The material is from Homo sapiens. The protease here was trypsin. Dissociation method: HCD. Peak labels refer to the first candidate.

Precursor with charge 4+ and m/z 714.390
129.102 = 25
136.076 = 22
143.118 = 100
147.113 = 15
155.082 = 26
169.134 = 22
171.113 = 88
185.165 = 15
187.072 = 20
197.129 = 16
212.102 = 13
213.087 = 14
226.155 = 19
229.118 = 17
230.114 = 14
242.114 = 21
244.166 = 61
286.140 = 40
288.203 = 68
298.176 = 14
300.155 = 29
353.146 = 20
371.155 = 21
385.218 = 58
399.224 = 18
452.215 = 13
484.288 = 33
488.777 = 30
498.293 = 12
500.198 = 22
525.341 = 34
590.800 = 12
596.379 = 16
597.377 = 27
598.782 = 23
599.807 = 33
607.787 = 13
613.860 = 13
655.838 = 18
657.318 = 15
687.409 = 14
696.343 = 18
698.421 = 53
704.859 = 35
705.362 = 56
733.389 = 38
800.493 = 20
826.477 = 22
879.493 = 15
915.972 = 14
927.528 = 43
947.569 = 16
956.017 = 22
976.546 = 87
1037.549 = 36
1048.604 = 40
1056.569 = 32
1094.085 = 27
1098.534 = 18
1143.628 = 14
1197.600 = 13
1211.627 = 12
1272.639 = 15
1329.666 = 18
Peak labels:
147.113	y1 +K
244.166	y2 +P
525.341	y5 +PAL
596.379	y6 +A
879.493	y9 +GPE
976.546	y10 +P
488.777	y10^2
1329.666	y13 +SHQ[Deamidated]
956.017	y19^2
1037.549	y20^2 +Y
1094.085	y21^2 +L
1143.628	y22^2 +V
171.113	b2 +AV
129.102	y1-18
226.155	y2-18
1056.569	b21-18^2
143.118	a2
286.140	internal GEV
298.176	internal PLS
300.155	internal LGE
399.224	internal VLGE
452.215	internal PGPEA
136.076	imm(Y)
Top hit: AVLGEVVLYSGARPLSHQ[Deamidated]PGPEAPALPK (90%)
Mods: deamidation on Q18 | Intensity explained: 44% | Cleavages seen: 12 of 27 | From protein: Valine--tRNA ligase (VARS1, P26640) | Measured neutral mass: 2853.531 Da